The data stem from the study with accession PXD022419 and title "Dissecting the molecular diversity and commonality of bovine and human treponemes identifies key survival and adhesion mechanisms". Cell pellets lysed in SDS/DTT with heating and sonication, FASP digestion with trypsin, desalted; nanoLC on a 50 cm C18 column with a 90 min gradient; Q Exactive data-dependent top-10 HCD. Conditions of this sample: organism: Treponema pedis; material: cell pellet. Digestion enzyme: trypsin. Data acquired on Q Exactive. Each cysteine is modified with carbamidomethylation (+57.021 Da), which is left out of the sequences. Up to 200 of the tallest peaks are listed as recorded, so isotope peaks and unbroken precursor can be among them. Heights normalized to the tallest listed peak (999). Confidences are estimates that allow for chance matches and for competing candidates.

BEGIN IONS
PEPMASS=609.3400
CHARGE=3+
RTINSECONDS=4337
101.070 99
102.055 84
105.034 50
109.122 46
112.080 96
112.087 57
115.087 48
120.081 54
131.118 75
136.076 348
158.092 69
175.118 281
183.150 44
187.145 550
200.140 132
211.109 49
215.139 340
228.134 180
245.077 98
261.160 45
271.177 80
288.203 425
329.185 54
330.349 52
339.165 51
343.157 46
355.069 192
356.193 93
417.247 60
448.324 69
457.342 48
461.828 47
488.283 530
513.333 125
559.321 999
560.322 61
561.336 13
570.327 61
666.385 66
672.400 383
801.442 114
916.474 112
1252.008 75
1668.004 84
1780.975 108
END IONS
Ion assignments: 175.118 y(1), 288.203 y(2), 417.247 y(3), 488.283 y(4), 559.321 y(5), 672.400 y(6), 801.442 y(7), 916.474 y(8), 215.139 b(2), 570.327 b(5), 158.092 y(1)-NH3, 271.177 y(2)-NH3, 666.385 b(6)-NH3, 187.145 a(2), 200.140 int. NL-CO, 228.134 int. NL, 245.077 int. DE, 356.193 int. LQN, 101.070 Imm-Q, 102.055 Imm-E, 112.087 Imm-R-NH3, 560.322 y(5) 13C
Call: TLLQNLNLDELAAELR
Probability correct: 0.50
Other candidates: TLLQNINLDELAAELR - 0.50